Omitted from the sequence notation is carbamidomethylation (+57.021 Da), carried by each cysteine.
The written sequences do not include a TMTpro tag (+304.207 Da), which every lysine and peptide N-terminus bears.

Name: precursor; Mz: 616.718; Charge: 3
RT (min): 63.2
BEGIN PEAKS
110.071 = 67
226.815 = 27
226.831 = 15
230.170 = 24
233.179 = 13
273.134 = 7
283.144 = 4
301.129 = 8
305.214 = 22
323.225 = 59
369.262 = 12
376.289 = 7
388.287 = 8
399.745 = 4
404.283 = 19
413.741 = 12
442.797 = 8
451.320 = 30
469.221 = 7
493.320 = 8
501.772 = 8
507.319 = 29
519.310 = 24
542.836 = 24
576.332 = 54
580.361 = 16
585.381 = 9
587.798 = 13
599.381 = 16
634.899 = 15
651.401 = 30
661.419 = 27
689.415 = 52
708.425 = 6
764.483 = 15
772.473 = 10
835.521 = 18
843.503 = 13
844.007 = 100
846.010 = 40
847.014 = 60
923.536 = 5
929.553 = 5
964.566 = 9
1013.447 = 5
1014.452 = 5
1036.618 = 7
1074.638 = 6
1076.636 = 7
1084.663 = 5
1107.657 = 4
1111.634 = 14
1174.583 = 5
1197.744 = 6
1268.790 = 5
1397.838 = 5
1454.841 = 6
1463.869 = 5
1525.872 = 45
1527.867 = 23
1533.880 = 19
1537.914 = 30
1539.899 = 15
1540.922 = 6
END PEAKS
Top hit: KFEALAEK (99%)
Mods: only the fixed ones; Molecular formula: C67[13C]21H145N13[15N]6O22; Calculated monoisotopic mass: 1847.1338 Da; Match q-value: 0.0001; Order not fixed by the main ion series: none
Peak identities:
- 651.401: y3
- 451.320: y1
- 507.319: b3 2+
- 542.836: b4 2+
- 305.214: whole tag
- 835.521: y5
- 599.381: b5 2+
- 580.361: y2
- 634.899: b6 2+
- 764.483: y4
- 1111.634: y7
- 369.262: b1 2+
- 964.566: y6
- 442.797: b2 2+
- 1197.744: b5
- 1268.790: b6
- 1397.838: b7
- 1084.663: b4

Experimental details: Cleavage enzyme: trypsin. Acquisition instrument: Orbitrap Fusion Lumos.